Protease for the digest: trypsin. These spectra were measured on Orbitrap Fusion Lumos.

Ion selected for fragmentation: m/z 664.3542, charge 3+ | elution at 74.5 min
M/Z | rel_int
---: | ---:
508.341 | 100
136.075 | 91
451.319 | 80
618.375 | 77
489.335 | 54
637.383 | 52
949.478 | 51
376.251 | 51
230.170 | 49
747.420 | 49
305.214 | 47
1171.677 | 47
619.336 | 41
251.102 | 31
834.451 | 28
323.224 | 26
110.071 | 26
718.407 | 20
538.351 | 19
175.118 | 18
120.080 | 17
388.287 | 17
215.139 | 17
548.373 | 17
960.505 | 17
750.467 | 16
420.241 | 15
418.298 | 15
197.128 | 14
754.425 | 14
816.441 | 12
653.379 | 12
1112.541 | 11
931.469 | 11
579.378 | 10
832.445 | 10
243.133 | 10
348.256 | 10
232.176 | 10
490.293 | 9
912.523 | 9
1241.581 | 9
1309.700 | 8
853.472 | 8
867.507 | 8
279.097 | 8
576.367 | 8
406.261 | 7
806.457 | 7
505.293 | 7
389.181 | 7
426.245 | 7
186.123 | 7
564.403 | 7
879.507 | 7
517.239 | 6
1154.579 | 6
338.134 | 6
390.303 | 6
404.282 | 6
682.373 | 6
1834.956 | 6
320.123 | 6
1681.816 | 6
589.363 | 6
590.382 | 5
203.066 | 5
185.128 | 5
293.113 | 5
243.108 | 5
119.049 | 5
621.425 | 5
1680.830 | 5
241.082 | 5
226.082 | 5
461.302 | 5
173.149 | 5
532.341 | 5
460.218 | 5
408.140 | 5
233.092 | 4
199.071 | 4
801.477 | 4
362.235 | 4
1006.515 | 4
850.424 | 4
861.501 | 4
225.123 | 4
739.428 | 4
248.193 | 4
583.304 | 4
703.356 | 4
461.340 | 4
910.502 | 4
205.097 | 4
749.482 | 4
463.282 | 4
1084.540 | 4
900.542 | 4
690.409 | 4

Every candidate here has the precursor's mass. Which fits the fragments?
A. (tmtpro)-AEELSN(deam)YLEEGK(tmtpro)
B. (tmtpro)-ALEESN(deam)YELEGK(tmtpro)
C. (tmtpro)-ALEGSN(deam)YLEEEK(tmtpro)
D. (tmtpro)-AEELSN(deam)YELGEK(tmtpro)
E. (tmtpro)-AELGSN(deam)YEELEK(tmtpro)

Candidate B.

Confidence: almost certain
Peaks accounted for: 508.341 y2, 136.075 Imm-Y, 451.319 y1, 618.375 b3, 489.335 b2, 637.383 y3, 949.478 b6, 376.251 b1, 747.420 b4, 305.214 cleaved tag, 251.102 internal N(deam)Y-CO, 834.451 b5, 215.139 internal LE-CO, 750.467 y4, 816.441 b5-H2O, 1112.541 b7, 931.469 b6-H2O, 243.133 internal LE, 348.256 a1, 1241.581 b8, 279.097 internal N(deam)Y, 806.457 a5, 879.507 y5, 590.382 a3, 203.066 internal SN(deam), 293.113 internal YE, 408.140 internal N(deam)YE, 861.501 y5-H2O, 225.123 internal LE-H2O, 461.340 a2, 1084.540 a7